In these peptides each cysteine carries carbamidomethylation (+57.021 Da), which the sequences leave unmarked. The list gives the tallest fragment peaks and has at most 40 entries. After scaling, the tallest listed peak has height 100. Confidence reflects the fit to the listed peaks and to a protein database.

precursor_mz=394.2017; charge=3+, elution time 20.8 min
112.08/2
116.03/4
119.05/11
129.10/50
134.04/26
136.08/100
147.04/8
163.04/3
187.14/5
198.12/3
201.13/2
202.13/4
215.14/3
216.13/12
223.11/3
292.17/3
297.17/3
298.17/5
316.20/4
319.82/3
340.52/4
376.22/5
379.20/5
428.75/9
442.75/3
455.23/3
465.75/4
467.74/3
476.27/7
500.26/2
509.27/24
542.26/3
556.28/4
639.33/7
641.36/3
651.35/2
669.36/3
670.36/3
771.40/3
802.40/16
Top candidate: YSKYYKTID
P(correct): 99%
Not ruled out: nothing close
Modified residues: none
Molecular formula: C56H81N11O17
Calculated mass: 1179.5812 Da
Precursor error: +1.8 ppm
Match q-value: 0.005
Protein: Keratin, type I cytoskeletal 10 (KRT10, P13645)
Measured neutral mass: 1179.583 Da
Stretches of unproven order: K6-T7
Marked peaks:
mz,ion
136.08,Y immonium
134.04,y1
509.27,y8^2
802.40,y6
216.13,internal SK
639.33,y5
476.27,y4
187.14,internal TI-CO
379.20,b3
465.75,y7^2
116.03,y1-H2O
556.28,internal YYKT
292.17,internal KY
223.11,a2
542.26,b4
215.14,internal TI
467.74,b7^2
198.12,internal SK-H2O
455.23,internal KYY
500.26,y8-H2O^2

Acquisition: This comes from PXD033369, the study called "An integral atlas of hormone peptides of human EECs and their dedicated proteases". Origin (species): Homo sapiens. Conditions of this sample: genotype: CPE knockout. The workflow contained no protease digestion step. For these measurements the instrument was Orbitrap Exploris 480.